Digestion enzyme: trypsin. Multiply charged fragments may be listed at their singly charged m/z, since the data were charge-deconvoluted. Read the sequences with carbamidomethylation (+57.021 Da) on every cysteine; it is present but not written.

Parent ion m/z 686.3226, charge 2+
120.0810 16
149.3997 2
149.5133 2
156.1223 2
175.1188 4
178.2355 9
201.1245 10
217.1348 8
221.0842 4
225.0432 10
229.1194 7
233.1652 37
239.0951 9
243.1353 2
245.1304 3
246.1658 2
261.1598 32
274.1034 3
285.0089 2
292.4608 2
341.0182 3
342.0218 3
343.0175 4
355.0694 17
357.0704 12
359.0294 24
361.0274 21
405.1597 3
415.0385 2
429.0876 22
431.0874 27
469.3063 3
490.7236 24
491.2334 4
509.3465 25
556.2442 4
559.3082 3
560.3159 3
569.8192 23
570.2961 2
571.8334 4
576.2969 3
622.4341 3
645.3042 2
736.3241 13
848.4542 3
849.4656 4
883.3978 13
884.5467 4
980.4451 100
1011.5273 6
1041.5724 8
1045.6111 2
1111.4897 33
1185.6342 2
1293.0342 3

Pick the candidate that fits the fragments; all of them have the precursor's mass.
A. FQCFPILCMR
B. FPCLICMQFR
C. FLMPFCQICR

C, which is FLMPFCQICR. b and y ion matches: 1 for A, 3 for B and 9 for C.

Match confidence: 99%
Labelled peaks: 980.45 (y7); 233.17 (a2); 1111.49 (y8); 261.16 (b2); 490.72 (y7^2); 120.08 (immonium F); 883.40 (y6); 736.32 (y5); 175.12 (y1); 556.24 (y8^2); 576.30 (y4); 245.13 (int(LM)); 405.16 (int(PFC))